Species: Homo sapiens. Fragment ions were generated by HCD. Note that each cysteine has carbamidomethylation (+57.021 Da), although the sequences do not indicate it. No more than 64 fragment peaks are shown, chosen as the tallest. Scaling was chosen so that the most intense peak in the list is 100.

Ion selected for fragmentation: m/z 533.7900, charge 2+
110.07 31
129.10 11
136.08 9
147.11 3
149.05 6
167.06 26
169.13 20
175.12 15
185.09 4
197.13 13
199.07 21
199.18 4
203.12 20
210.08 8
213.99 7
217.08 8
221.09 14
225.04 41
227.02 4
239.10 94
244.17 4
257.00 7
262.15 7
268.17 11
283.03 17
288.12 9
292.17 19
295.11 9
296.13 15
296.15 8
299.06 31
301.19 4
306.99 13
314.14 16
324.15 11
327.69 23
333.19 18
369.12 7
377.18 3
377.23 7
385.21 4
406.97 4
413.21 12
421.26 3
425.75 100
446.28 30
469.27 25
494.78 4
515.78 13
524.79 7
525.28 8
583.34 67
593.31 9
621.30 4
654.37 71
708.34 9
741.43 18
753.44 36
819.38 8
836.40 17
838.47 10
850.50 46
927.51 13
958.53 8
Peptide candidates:
1) [Acetyl]-SSPVAHLASR [99%]
Molecular formula: C45H75N15O15
Monoisotopic mass: 1065.5567 Da
Error: +8.2 ppm
Explained intensity: 58%
From protein: Protein phosphatase Slingshot homolog 1 (SSH1, Q8WYL5)
Species: Homo sapiens
Precursor neutral mass: 1065.565 Da
Residues the ladder does not order: none
Peaks accounted for: 175.12 (y1) | 262.15 (y2) | 333.19 (y3) | 446.28 (y4) | 583.34 (y5) | 292.17 (y5++) | 654.37 (y6) | 327.69 (y6++) | 753.44 (y7) | 377.23 (y7++) | 850.50 (y8) | 425.75 (y8++) | 469.27 (y9++) | 217.08 (b2) | 314.14 (b3) | 413.21 (b4) | 621.30 (b6) | 199.07 (b2-H2O) | 296.13 (b3-H2O) | 385.21 (a4) | 593.31 (a6) | 524.79 (precursor-H2O++) | 169.13 (internal PV-CO) | 185.09 (internal SP) | 197.13 (internal PV) | 268.17 (internal PVA) | 421.26 (internal VAHL) | 110.07 (Imm-H) | 525.28 (precursor-H2O++ isotope)